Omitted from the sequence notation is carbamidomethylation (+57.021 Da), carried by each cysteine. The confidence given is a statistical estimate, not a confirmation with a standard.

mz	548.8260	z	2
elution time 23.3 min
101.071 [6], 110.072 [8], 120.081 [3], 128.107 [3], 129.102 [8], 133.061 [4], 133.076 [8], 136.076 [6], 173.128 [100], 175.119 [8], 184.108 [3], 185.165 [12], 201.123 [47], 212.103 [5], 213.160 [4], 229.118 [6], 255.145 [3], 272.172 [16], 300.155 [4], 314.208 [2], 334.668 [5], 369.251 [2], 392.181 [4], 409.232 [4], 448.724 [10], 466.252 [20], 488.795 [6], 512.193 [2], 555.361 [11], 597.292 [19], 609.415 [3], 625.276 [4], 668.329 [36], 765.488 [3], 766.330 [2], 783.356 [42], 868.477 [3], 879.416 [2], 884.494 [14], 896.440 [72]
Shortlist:
#1 LVSNQPIVAR	0.90
Molecular formula: C48H85N15O14; Bonds covered: 3 of 9; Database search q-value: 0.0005; Protein: Anti-sigma factor antagonist (Rv1904, O07728); Residues: 106-115; Measured neutral mass: 1095.637 Da
Peak annotations:
101.071 [6] <Imm-Q>, 110.072 [8] <unknown>, 120.081 [3] <unknown>, 128.107 [3] <unknown>, 129.102 [8] <unknown>, 133.061 [4] <unknown>, 133.076 [8] <unknown>, 136.076 [6] <unknown>, 173.128 [100] <unknown>, 175.119 [8] <y1+>, 184.108 [3] <unknown>, 185.165 [12] <a2+>, 201.123 [47] <unknown>, 212.103 [5] <unknown>, 213.160 [4] <b2+>, 229.118 [6] <unknown>, 255.145 [3] <unknown>, 272.172 [16] <unknown>, 300.155 [4] <unknown>, 314.208 [2] <unknown>, 334.668 [5] <unknown>, 369.251 [2] <unknown>, 392.181 [4] <unknown>, 409.232 [4] <unknown>, 448.724 [10] <unknown>, 466.252 [20] <unknown>, 488.795 [6] <unknown>, 512.193 [2] <unknown>, 555.361 [11] <y5+>, 597.292 [19] <unknown>, 609.415 [3] <unknown>, 625.276 [4] <unknown>, 668.329 [36] <unknown>, 765.488 [3] <unknown>, 766.330 [2] <unknown>, 783.356 [42] <unknown>, 868.477 [3] <unknown>, 879.416 [2] <unknown>, 884.494 [14] <y8+>, 896.440 [72] <unknown>
Probable co-eluting peptide: TVLDAMGHPR (2+, m/z 548.78): b2+ 201.123, y2+ 272.172, b3+ 314.208, y3+ 409.232, y4+ 466.252, y5+ 597.292, y6+ 668.329, y7+ 783.356, y8+ 896.440

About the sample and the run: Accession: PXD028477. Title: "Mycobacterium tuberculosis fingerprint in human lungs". Species in the dataset: Homo sapiens and Mycobacterium tuberculosis H37Rv. The sample: material: exhaled breath condensate; extract: total protein, trypsin digest. Proteolytic enzyme: trypsin. Instrument = Q Exactive HF-X.